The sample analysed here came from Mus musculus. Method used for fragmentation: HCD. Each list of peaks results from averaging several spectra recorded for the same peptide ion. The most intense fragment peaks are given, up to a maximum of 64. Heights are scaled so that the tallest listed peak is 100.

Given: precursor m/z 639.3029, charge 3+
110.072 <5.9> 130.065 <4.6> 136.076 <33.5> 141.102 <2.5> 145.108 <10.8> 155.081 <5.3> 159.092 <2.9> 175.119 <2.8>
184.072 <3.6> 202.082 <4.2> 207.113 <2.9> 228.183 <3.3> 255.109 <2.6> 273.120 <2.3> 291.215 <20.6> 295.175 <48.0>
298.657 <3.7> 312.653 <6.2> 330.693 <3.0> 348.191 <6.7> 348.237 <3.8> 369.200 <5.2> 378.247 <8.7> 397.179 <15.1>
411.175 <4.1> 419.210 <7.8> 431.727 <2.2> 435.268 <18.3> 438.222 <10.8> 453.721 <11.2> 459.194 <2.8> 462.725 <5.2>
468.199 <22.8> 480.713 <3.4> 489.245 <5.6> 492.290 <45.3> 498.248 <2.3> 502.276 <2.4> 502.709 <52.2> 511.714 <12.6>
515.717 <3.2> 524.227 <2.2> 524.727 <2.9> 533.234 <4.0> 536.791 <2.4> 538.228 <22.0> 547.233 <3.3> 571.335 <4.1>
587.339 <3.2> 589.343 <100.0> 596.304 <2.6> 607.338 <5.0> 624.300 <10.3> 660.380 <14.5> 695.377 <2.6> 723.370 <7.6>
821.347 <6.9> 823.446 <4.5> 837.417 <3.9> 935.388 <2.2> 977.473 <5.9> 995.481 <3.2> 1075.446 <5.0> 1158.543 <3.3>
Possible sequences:
#1 [+144.1021]-SHS[+79.9663]WVNSAYAPGGSK[+144.1021]: 0.98
Formula: C76[13C]6H123N22[15N]2O27P; Backbone bonds with an ion: 11 of 14; Protein: Dedicator of cytokinesis protein 6 (Dock6, Q8VDR9); Position in protein: 909-923
Fragment ions: [(291.215, "y_1"), (378.247, "y_2"), (435.268, "y_3"), (492.290, "y_4"), (589.343, "y_5"), (295.175, "y_5++"), (660.380, "y_6"), (330.693, "y_6++"), (823.446, "y_7"), (369.200, "b_2"), (821.347, "b_5"), (411.175, "b_5++"), (935.388, "b_6"), (468.199, "b_6++"), (511.714, "b_7++"), (547.233, "b_8++"), (571.335, "y_5-H2O"), (438.222, "b_3-H3PO4"), (624.300, "b_4-H3PO4"), (312.653, "b_4-H3PO4++"), (723.370, "b_5-H3PO4"), (837.417, "b_6-H3PO4"), (419.210, "b_6-H3PO4++"), (459.194, "b_6-H2O++"), (462.725, "b_7-H3PO4++"), (502.709, "b_7-H2O++"), (995.481, "b_8-H3PO4"), (1075.446, "b_8-H2O"), (498.248, "b_8-H3PO4++"), (538.228, "b_8-H2O++"), (1158.543, "b_9-H3PO4"), (155.081, "internal PG"), (184.072, "internal NS-H2O"), (202.082, "internal NS"), (255.109, "internal NSA-H2O"), (273.120, "internal NSA"), (110.072, "imm(H)"), (136.076, "imm(Y)"), (159.092, "imm(W)"), (145.108, "intact tag")]